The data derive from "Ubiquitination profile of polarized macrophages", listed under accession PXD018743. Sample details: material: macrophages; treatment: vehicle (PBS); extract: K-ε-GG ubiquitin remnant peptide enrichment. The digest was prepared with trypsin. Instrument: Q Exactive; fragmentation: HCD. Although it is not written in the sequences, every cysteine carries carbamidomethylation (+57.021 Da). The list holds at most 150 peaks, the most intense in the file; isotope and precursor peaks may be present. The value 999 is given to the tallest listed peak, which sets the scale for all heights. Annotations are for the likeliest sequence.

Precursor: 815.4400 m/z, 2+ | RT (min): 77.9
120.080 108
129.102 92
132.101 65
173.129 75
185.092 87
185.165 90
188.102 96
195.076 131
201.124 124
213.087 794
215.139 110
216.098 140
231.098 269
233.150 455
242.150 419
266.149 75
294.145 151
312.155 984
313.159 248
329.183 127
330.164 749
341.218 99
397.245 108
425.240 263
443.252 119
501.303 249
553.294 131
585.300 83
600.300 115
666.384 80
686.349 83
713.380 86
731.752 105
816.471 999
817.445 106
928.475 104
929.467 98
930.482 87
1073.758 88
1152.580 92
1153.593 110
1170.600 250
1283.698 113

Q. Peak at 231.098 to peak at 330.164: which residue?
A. It works out to 99.066, which fits valine (V) (residue mass 99.068).

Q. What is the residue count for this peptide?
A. It contains 13 residues.

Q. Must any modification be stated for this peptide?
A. Yes, it bears a diglycine remnant of ubiquitin on K8.

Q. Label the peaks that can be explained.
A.
y1 132.101
TV-CO internal 173.129
NT-CO internal 188.102
TV internal 201.124
b2-H2O 213.087
y2-H2O 215.139
NT internal 216.098
b2 231.098
y2 233.150
LQ internal 242.150
b3-H2O 312.155
b3-H2O isotope 313.159
y3-H2O 329.183
b3 330.164
VLQ internal 341.218
b4-H2O 425.240
b4 443.252
b5-H2O 553.294
K[GG]DLN internal 585.300
LEK[GG]D internal 600.300
b6-H2O 666.384
y6 817.445
y7-H2O 928.475
y7-NH3 929.467
b9-H2O 1152.580
b9-NH3 1153.593
b9 1170.600
b10 1283.698

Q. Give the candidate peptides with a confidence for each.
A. ETVLQLEK[GG]DLNTL, 0.99

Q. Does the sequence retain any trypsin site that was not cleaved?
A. Zero missed sites.

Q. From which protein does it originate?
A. Centromere protein H (Cenph, Q9QYM8), residues 229 to 241.

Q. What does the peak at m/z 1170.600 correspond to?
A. m/z 1170.600 represents b9, namely the first 9 residues (ETVLQLEKD), charge 1+.

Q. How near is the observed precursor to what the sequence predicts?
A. Theory gives m/z 815.4383; the error is then +2.0 ppm.